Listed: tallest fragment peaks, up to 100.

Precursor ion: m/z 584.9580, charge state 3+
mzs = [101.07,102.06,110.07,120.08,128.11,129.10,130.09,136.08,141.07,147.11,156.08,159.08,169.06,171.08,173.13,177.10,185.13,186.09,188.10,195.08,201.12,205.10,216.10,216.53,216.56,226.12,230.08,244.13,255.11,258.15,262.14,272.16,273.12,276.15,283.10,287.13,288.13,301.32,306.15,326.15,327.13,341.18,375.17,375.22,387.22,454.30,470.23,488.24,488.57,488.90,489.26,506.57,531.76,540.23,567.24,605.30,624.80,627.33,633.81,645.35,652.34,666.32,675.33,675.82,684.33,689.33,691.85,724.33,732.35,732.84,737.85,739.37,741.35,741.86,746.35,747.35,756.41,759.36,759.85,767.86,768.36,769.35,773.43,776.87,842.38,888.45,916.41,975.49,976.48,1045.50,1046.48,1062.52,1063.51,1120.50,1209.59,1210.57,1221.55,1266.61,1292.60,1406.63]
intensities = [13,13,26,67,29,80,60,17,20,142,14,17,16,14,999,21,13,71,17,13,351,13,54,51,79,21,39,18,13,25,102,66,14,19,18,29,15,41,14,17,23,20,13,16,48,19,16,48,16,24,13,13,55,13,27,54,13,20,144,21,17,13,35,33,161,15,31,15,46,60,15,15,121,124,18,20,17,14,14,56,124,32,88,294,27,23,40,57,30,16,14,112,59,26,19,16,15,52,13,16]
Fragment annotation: 147.11 is y1, 262.14 is y2, 375.22 is y3, 489.26 is y4, 773.43 is y6, 387.22 is y6++, 888.45 is y7, 975.49 is y8, 1062.52 is y9, 531.76 is y9++, 1209.59 is y10, 605.30 is y10++, 1266.61 is y11, 633.81 is y11++, 684.33 is y12++, 741.35 is y13++, 776.87 is y14++, 201.12 is b2, 272.16 is b3, 129.10 is y1-H2O, 130.09 is y1-NH3, 244.13 is y2-H2O, 756.41 is y6-NH3, 624.80 is y11-H2O++, 675.33 is y12-H2O++, 675.82 is y12-NH3++, 732.35 is y13-H2O++, 732.84 is y13-NH3++, 767.86 is y14-H2O++, 768.36 is y14-NH3++, 470.23 is b5-NH3, 737.85 is b14-NH3++, 173.13 is a2, 141.07 is int(TG-H2O), 159.08 is int(TG), 177.10 is int(GF-CO), 185.13 is int(LA), 186.09 is int(AN), 188.10 is int(NT-CO), 205.10 is int(GF), 216.10 is int(NT), 255.11 is int(NTG-H2O), 273.12 is int(NTG), 287.13 is int(ANT), 288.13 is int(TGF-H2O), 306.15 is int(TGF), 101.07 is imm. Q, 120.08 is imm. F, 741.86 is y13++ isotope
Peptide: SLANTGFSSDQRNIDK
Estimated confidence: firm, 99%
PTMs: none
Chemical formula: C72H117N23O28
Calculated monoisotopic mass: 1751.8438 Da
Share of listed intensity explained: 77%
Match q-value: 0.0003
Protein match: Ras-specific guanine nucleotide-releasing factor 1 (Rasgrf1, P27671)
Protein's organism: Mus musculus
Neutral mass: 1751.852 Da
Specificity: one end was not made by the enzyme
Order taken from the database: S1-L2, Q11-R12

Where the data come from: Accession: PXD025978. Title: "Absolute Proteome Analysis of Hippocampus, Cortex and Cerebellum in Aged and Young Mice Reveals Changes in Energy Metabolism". The biological material was derived from Mus musculus. Peptides were generated by digestion with trypsin. Acquired on Q Exactive HF with HCD.